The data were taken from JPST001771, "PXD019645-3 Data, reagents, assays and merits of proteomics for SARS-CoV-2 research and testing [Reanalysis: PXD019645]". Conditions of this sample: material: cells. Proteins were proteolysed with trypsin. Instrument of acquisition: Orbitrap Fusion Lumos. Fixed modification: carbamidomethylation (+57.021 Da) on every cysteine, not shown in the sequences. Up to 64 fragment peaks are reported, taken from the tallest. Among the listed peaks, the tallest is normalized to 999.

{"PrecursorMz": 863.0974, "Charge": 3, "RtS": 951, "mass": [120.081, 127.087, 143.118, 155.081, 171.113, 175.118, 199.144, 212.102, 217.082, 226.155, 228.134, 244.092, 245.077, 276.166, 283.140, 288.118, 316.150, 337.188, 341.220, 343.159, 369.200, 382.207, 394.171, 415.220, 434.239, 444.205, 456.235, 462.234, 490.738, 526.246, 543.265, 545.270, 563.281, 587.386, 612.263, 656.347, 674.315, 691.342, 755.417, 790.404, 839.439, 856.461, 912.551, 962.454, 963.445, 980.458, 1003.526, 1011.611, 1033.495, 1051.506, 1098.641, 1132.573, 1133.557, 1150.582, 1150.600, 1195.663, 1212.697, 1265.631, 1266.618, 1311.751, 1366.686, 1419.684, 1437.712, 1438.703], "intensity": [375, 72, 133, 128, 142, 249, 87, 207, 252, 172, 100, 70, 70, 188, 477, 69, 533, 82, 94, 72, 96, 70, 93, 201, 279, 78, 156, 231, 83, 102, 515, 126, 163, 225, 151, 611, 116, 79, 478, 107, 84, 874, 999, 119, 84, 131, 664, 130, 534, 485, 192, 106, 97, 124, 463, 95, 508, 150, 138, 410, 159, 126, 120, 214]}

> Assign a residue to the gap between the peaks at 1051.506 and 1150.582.
Peak-to-peak difference 99.076; matches valine (V), residue mass 99.068.

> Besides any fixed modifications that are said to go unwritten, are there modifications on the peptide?
No, none.

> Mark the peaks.
y8 at 856.461 | y9 at 1003.526 | y6 at 656.347 | b11-H2O at 1033.495 | y5 at 543.265 | b11 at 1051.506 | y7 at 755.417 | b3 at 283.140 | y10 at 1150.600 | immonium F at 120.081 | y1 at 175.118 | b5-NH3 at 462.234 | b6-NH3 at 563.281 | y12 at 1366.686 | y4 at 456.235 | y11 at 1265.631 | AV internal at 171.113 | AV-CO internal at 143.118 | b10 at 980.458 | PG internal at 155.081 | b15-H2O at 1419.684 | b12 at 1150.582 | b15 at 1437.712 | b10-H2O at 962.454 | b8-H2O at 790.404 | b12-H2O at 1132.573 | y5-NH3 at 526.246 | GAV internal at 228.134 | b12-NH3 at 1133.557 | y3 at 369.200 | b10-NH3 at 963.445 | y8-NH3 at 839.439 | b7-H2O at 691.342 | VDGA internal at 343.159 | PG-CO internal at 127.087 | DGA internal at 244.092 | ATD internal at 288.118

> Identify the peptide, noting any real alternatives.
QPGPVTEVDGAVATDFFTVLSSGHR, 99%
Probable second peptide in the scan: TDVVVNSVPLDLVLSR (2+), giving b2 at 217.082 | b3 at 316.150 | b4 at 415.220 | y5 at 587.386 | y8 at 912.551 | y11 at 1212.697